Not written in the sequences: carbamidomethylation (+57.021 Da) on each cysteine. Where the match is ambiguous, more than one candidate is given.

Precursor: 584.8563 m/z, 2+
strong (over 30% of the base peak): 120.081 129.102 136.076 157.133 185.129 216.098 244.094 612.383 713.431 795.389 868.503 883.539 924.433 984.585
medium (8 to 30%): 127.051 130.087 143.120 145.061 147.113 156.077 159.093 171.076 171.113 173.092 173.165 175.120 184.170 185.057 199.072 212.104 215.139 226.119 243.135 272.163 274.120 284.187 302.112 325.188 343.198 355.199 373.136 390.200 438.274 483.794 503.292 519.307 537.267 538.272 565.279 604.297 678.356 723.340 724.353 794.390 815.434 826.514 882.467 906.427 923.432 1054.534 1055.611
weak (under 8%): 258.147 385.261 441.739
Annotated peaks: {"175.120": "y1", "612.383": "y5", "713.431": "y6", "826.514": "y7", "883.539": "y8", "984.585": "y9", "185.129": "b2", "343.198": "b4", "483.794": "y9-H2O 2+", "519.307": "y10-H2O 2+", "325.188": "b4-H2O", "438.274": "b5-H2O", "157.133": "a2", "272.163": "internal TGI"}
ID: LATGITPQLVR 0.99
Modifications: none
Chemical formula: C52H93N15O15
Theoretical neutral mass: 1167.6976 Da
Error: +0.4 ppm
Share of listed intensity explained: 32%
Measured neutral mass: 1167.698 Da

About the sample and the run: The enzyme used for digestion was trypsin. Spectra were acquired by HCD fragmentation; the instrument was LTQ Orbitrap Elite.